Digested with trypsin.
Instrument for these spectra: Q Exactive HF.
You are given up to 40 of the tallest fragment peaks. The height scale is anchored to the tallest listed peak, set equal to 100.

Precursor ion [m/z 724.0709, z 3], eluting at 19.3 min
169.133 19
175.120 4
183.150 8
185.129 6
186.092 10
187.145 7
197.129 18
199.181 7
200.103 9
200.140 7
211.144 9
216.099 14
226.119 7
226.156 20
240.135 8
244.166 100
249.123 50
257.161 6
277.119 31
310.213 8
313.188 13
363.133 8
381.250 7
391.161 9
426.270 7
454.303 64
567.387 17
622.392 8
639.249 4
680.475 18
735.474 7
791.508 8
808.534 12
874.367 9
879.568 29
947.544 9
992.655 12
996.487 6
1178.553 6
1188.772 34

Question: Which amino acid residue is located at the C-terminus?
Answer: Lysine, symbol K.

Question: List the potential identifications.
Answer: FENTM[+15.9949]SQKPVIAQLLPLPK
Conf.: 0.99

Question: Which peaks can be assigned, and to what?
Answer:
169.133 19 int. PV-CO
175.120 4 ?
183.150 8 int. LP-CO
185.129 6 int. IA
186.092 10 ?
187.145 7 ?
197.129 18 int. PV
199.181 7 ?
200.103 9 int. AQ
200.140 7 ?
211.144 9 int. LP
216.099 14 int. NT
226.119 7 ?
226.156 20 y2-H2O
240.135 8 ?
244.166 100 y2
249.123 50 a2
257.161 6 int. QK
277.119 31 b2
310.213 8 int. PVI
313.188 13 int. IAQ
363.133 8 int. NTM[+15.9949]
381.250 7 int. PVIA
391.161 9 b3
426.270 7 int. IAQL
454.303 64 y4
567.387 17 y5
622.392 8 int. PVIAQL
639.249 4 b5
680.475 18 y6
735.474 7 ?
791.508 8 y7-NH3
808.534 12 y7
874.367 9 ?
879.568 29 y8
947.544 9 y17²⁺
992.655 12 y9
996.487 6 ?
1178.553 6 b10
1188.772 34 y11